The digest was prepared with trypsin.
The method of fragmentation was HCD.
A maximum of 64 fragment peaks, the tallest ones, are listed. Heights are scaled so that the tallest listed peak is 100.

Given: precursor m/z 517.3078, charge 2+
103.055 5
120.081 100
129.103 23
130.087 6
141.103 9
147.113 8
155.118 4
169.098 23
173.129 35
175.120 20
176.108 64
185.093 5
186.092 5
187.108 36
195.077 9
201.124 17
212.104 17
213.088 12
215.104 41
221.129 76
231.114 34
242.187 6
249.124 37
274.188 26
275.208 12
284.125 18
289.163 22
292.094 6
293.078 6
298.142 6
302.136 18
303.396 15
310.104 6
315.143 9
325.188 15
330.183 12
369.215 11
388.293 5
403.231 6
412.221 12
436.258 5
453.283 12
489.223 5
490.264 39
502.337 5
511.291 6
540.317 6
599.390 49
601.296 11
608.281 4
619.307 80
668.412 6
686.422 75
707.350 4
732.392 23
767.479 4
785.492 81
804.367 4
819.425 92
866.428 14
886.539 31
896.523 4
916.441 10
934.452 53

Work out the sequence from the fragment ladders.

With m/z 517.3078 and charge 2+, the precursor has a neutral mass of 1032.601 Da.

y series, reading in from the C-terminus, initial value water plus a proton (19.018):
y1 147.113: +128.095 = K
y2 275.208: +128.095 = K
y3 388.293: +113.085 = L/I
y4 502.337: +114.044 = N
y5 599.390: +97.053 = P
y6 686.422: +87.032 = S
y7 785.492: +99.070 = V
y8 886.539: +101.047 = T
Interval from the last y ion to the full peptide (MH+): 147.07 = F

matched_peptide = FTVSPNLKK; calculated_mass = 1032.597 Da. Telling L from I takes more than these masses.

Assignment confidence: 99%
Ion assignments:
  147.113 y1 +K
  275.208 y2 +K
  388.293 y3 +L
  502.337 y4 +N
  599.390 y5 +P
  686.422 y6 +S
  785.492 y7 +V
  886.539 y8 +T
  249.124 b2 +FT
  129.103 y1-H2O
  130.087 y1-NH3
  668.412 y6-H2O
  767.479 y7-H2O
  231.114 b2-H2O
  330.183 b3-H2O
  221.129 a2
  325.188 int(PNL)
  412.221 int(SPNL)
  453.283 int(PNLK)
  120.081 immonium F